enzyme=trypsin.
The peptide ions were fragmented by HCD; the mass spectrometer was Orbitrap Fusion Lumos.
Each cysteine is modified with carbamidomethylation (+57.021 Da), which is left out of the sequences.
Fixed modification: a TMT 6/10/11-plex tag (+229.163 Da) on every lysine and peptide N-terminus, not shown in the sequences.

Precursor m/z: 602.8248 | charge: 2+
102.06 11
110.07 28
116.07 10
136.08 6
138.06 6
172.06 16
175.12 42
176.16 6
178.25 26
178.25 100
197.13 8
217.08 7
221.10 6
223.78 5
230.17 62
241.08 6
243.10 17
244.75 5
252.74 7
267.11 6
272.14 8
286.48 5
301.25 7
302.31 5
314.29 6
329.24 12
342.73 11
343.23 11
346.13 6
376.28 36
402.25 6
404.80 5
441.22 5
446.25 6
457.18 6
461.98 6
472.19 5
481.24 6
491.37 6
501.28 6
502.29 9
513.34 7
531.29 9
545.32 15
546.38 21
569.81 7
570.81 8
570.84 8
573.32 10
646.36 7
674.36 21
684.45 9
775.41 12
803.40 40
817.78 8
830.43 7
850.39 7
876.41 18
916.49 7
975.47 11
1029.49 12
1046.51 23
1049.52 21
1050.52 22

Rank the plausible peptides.
1. VSEEEINR [confident, 99%]

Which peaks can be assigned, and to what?
y1 (175.12) | y3 (402.25) | y4 (531.29) | y7 (876.41) | b1 (329.24) | b3 (545.32) | b4 (674.36) | b5 (803.40) | b6 (916.49) | y2-NH3 (272.14) | a1 (301.25) | a4 (646.36) | a5 (775.41) | SEE internal (346.13) | E immonium (102.06) | intact tag (230.17)

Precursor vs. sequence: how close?
The theoretical m/z is 602.8222, which gives an error of +4.3 ppm.

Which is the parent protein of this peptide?
Phosphodiester glycosidase domain-containing protein (Dhaf_4308, B8FUP3), residues 81 to 88.

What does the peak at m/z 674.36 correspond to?
The peak at m/z 674.36 is assigned to b4, which represents the first 4 residues (VSEE), charge 1+.